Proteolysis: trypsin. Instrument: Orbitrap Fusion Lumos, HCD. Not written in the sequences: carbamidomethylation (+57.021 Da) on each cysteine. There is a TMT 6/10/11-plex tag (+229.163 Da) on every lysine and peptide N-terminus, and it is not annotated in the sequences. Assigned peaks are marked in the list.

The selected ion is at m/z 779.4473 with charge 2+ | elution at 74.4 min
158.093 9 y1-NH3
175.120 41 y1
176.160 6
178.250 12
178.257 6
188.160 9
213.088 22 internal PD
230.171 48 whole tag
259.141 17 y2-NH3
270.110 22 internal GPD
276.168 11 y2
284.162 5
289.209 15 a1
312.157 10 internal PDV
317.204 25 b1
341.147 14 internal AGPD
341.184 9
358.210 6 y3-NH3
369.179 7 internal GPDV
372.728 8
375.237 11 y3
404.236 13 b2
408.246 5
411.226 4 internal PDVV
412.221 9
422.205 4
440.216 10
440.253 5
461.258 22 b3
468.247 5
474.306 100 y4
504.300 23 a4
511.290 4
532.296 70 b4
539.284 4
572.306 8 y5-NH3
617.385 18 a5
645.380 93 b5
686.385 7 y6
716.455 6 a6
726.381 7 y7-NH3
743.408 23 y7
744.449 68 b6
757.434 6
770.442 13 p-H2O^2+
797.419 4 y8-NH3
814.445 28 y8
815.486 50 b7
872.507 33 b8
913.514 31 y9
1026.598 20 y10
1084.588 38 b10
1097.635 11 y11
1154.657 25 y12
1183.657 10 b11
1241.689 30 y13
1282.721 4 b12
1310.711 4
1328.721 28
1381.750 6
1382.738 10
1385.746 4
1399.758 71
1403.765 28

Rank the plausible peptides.
- SSGAIVAGPDVVTR (0.99)

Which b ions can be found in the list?
b1, b2, b3, b4, b5, b6, b7, b8, b10, b11 and b12.

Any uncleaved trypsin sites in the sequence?
No missed cleavages.

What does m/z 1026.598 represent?
m/z 1026.598 is assigned as y10, that is, the last 10 residues (IVAGPDVVTR), charge 1+.